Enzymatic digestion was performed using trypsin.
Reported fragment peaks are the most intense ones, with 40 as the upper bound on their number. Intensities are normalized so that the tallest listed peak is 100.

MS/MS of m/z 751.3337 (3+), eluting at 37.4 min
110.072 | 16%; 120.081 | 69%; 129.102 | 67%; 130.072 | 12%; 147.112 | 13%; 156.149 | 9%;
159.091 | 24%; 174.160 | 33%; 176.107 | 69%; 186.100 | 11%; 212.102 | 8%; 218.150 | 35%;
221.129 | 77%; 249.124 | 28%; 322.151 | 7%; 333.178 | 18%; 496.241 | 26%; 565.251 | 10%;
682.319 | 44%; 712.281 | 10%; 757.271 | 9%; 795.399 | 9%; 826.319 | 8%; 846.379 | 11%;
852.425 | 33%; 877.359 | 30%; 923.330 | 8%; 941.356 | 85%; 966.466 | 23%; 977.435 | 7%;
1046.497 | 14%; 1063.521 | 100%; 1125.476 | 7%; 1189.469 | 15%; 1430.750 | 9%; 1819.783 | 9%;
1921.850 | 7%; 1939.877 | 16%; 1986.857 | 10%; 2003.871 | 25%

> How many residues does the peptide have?
Its length is 19 residues.

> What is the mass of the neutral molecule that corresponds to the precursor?
2250.979 Da, from (m/z − 1.00728) × 3.

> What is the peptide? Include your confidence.
FTPSHGWM(+15.99)NDPNGLWYDAK
Posterior probability: 85%
Next best: FTP(+15.99)SHGWMNDPNGLWYDAK, 10%
These differ only in where the modification sits.

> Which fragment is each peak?
H immonium: 110.07
F immonium: 120.08
y1-H2O: 129.10
y1: 147.11
W immonium: 159.09
internal PN: 212.10
y2: 218.15
a2: 221.13
b2: 249.12
internal PSH: 322.15
y3: 333.18
y4: 496.24
internal PSHGW: 565.25
y5: 682.32
y6: 795.40
y7: 852.43
y8: 966.47
y9-NH3: 1046.50
y9: 1063.52
b10-CH4SO: 1125.48
b10: 1189.47
y15: 1819.78
y17-CH4SO: 1939.88
y17-NH3: 1986.86
y17: 2003.87

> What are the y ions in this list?
y1, y2, y3, y4, y5, y6, y7, y8, y9, y15 and y17.

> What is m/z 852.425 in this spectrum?
The peak at m/z 852.425 is y7: the last 7 residues (GLWYDAK), charge 1+.

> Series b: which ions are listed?
b2 and b10.